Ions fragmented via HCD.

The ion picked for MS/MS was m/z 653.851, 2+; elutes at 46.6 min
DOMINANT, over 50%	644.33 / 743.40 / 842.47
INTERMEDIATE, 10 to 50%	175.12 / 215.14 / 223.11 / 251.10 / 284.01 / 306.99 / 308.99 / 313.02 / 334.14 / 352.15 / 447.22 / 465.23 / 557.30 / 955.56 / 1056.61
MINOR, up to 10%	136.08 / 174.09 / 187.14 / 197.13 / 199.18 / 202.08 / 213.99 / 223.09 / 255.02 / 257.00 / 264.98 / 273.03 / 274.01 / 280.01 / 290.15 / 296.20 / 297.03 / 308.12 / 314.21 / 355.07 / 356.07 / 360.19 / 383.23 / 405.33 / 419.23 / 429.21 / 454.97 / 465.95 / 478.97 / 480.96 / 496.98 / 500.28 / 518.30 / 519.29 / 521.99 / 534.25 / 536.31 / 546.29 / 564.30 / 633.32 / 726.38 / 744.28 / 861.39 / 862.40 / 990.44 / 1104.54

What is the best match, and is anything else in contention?
SYTLVVSGPLDR
Posterior probability: 99%

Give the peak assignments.
743.40  y7
644.33  y6
842.47  y8
557.30  y5
334.14  b3-H2O
223.11  a2
447.22  b4-H2O
352.15  b3
955.56  y9
1056.61  y10
251.10  b2
465.23  b4
215.14  int TL
175.12  y1
500.28  y4
546.29  b5-H2O
187.14  int TL-CO
564.30  b5
314.21  int TLV
136.08  imm Y
536.31  a5
296.20  int TLV-H2O
290.15  y2
197.13  int TL-H2O
726.38  y7-NH3

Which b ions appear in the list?
b2, b3, b4 and b5.

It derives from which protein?
Protocadherin alpha-C2 (PCDHAC2, Q9Y5I4), residues 418 to 429.

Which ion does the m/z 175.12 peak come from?
Assignment for m/z 175.12: y1, i.e. the last residue (R), charge 1+.